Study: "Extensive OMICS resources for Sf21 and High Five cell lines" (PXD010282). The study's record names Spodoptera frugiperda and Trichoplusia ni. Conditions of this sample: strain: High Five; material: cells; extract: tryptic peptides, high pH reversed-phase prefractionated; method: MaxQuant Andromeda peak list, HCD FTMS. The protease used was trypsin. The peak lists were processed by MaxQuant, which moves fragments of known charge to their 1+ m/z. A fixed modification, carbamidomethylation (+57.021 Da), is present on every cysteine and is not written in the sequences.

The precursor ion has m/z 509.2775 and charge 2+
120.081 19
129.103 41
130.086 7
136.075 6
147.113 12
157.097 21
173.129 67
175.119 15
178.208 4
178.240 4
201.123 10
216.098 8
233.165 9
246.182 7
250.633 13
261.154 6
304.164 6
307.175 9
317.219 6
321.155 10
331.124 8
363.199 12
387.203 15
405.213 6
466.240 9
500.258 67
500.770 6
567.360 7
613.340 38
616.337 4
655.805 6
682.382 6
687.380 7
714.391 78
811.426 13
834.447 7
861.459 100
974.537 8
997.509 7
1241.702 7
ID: [+43.0058]-IFTIHTSR
ID confidence: 90%
Alternative assignments: none found
Theoretical neutral mass: 1016.5403 Da | Error: +0.1 ppm | Cleavages seen: 6 of 7 | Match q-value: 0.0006 | Order not fixed by the main ion series: T6-S7
Annotated peaks:
  175.119 y1
  363.199 y3
  500.258 y4
  250.633 y4++
  613.340 y5
  307.175 y5++
  714.391 y6
  861.459 y7
  157.097 b1
  304.164 b2
  405.213 b3
  387.203 b3-H2O
  129.103 a1
  500.770 precursor-NH3++
  120.081 F immonium